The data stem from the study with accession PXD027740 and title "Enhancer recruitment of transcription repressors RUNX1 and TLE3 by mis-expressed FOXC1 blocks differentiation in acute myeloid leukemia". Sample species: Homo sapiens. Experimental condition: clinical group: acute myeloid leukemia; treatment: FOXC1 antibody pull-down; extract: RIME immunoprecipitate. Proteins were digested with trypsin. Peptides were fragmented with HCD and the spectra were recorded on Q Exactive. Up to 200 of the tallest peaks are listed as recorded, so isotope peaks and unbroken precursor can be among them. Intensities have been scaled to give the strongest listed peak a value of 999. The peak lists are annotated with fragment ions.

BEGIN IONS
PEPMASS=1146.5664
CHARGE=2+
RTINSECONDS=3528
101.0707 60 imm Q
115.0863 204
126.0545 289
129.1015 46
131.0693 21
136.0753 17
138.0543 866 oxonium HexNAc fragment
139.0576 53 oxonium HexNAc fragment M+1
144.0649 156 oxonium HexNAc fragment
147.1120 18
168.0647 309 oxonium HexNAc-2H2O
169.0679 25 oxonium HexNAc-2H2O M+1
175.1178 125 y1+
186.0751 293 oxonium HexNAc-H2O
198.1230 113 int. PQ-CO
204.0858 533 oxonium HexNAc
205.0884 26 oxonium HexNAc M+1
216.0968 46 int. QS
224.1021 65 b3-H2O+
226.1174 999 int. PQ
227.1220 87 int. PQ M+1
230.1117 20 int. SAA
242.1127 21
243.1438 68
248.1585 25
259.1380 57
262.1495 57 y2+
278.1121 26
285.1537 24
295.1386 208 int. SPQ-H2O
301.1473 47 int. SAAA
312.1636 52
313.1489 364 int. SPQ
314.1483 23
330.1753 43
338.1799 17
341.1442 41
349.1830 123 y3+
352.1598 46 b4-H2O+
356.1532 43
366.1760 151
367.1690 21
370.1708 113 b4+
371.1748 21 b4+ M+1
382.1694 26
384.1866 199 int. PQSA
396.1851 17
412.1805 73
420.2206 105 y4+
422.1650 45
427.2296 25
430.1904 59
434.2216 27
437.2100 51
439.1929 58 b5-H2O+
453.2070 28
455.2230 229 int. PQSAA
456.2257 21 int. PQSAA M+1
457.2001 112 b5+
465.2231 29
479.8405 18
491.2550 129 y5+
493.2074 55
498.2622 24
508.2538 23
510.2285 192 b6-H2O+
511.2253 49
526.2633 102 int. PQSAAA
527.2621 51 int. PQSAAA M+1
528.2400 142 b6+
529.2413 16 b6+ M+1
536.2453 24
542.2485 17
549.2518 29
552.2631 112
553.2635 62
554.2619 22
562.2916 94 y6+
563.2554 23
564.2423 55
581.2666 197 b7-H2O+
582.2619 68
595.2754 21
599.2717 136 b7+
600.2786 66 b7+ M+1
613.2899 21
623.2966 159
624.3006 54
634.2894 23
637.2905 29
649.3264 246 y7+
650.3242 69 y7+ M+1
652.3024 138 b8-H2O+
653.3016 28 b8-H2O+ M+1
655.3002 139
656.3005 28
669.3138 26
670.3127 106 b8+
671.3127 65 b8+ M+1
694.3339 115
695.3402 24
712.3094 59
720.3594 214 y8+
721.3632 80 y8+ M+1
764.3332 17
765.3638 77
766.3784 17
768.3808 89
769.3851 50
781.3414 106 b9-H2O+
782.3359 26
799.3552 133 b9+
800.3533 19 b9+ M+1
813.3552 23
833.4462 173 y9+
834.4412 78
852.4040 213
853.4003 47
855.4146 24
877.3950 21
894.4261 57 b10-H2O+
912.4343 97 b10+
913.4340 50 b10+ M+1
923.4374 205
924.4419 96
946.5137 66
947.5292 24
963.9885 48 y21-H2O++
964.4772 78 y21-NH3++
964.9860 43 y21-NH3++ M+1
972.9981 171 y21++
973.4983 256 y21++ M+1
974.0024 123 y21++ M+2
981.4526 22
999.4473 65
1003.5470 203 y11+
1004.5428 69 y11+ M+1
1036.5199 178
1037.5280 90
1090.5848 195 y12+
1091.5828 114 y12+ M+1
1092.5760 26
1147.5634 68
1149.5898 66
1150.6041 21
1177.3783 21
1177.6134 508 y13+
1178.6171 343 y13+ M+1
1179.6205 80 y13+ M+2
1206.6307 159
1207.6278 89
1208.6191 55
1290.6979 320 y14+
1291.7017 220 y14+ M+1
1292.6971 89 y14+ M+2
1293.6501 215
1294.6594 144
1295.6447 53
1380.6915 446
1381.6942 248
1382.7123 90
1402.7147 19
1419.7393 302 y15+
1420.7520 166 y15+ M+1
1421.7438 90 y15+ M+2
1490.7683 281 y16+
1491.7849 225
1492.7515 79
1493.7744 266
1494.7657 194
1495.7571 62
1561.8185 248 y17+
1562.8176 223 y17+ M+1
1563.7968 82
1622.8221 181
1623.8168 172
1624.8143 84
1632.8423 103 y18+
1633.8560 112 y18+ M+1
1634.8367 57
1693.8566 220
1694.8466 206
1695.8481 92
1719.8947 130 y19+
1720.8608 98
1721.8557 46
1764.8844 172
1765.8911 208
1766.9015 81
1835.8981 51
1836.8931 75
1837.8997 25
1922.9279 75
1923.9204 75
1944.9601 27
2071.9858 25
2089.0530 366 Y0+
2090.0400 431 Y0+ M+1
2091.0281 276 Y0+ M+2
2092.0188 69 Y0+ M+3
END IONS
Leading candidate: GSPQSAAAELSSGLLASAAASSR with O-linked sugar of composition HexNAc1 (+203.079 Da) (unlocalised)
Confidence: fairly confident, 90%